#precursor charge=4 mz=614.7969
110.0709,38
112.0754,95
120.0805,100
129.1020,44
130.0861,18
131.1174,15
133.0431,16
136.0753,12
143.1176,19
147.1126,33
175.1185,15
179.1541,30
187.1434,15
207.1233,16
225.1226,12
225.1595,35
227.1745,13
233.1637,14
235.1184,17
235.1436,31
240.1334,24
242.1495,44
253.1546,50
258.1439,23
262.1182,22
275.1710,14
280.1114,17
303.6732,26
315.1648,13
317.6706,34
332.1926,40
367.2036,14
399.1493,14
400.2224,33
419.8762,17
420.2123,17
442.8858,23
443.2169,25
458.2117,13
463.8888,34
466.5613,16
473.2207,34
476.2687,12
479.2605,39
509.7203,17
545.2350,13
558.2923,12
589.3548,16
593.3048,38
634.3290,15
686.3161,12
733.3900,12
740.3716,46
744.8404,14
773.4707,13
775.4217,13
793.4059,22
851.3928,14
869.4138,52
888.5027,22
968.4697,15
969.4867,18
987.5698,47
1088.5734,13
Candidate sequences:
1) [Acetyl]-PLFPHVLC[Carbamidomethyl]HNC[Carbamidomethyl]AVEFNFGQK	secure
Mods: acetylation on the N-terminus, carbamidomethylation on C8 and carbamidomethylation on C11; Elemental formula: C112H162N30O29S2; Error: +0.8 ppm; Matched intensity: 62%; Protein match: Heterogeneous nuclear ribonucleoprotein U (HNRNPU, Q00839); Location: 443-462; Order taken from the database: P1-L2, P4-H5, L7-N10
Assignments: y1 (147.11), y2 (275.17), y3 (332.19), y4 (479.26), y4^2 (240.13), y5 (593.30), y6 (740.37), y7 (869.41), y17^3 (686.32), b2 (253.15), b3 (400.22), b5 (634.33), b5^2 (317.67), b6^2 (367.20), b10^3 (419.88), b11^3 (473.22), b12^2 (744.84), y1-H2O (129.10), y1-NH3 (130.09), y2-NH3 (258.14), y3-NH3 (315.16), b2-H2O (235.14), a1 (112.08), a2 (225.16), internal PH-CO (207.12), internal PH (235.12), internal FN (262.12), immonium H (110.07), immonium F (120.08), immonium C(cam) (133.04), b10^3 M+1 (420.21)

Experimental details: Species: Homo sapiens. Sample details: clinical group: histologically normal; time: adult; material: B cells; extract: SDS-PAGE gel protein fractionation; method: gel fractionation, LTQ Orbitrap Elite; fraction: 05. Digested with trypsin. These are HCD spectra.